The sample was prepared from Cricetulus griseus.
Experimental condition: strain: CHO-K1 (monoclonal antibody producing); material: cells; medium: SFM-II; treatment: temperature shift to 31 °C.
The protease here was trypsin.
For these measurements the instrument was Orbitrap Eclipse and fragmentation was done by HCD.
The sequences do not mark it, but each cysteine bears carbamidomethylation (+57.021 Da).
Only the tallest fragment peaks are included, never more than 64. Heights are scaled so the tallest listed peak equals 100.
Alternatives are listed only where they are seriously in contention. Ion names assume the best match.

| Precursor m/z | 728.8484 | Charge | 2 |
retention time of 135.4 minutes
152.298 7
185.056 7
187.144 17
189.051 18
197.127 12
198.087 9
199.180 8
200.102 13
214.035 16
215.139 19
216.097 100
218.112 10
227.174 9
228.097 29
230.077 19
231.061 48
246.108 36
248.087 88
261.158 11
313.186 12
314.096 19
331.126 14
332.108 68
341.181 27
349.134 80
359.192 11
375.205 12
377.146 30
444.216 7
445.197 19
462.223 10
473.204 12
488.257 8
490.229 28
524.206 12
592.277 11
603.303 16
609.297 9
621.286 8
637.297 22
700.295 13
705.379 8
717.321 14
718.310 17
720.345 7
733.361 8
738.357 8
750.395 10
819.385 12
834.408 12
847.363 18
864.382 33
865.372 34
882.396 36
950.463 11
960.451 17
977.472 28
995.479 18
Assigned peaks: 187.144 int TI-CO, 197.127 int TI-H2O, 198.087 int TN-H2O, 199.180 int LI-CO, 215.139 int TI, 216.097 int TN, 218.112 a3, 227.174 int LI, 228.097 b3-H2O, 230.077 y2-H2O, 231.061 y2-NH3, 246.108 b3, 248.087 y2, 261.158 int IF, 331.126 y3-H2O, 332.108 y3-NH3, 341.181 b4-H2O, 349.134 y3, 359.192 b4, 377.146 int FDN, 462.223 y4, 490.229 int IFDN, 621.286 b6, 717.321 b7-H2O, 819.385 y7-NH3, 864.382 b8-H2O, 865.372 b8-NH3, 882.396 b8, 977.472 b9-H2O, 995.479 b9
Leading candidate: SGTIFDNFLITND, high, 99%
Modified residues: none
Share of listed intensity explained: 71%
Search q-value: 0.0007
Specificity: one end was not made by the enzyme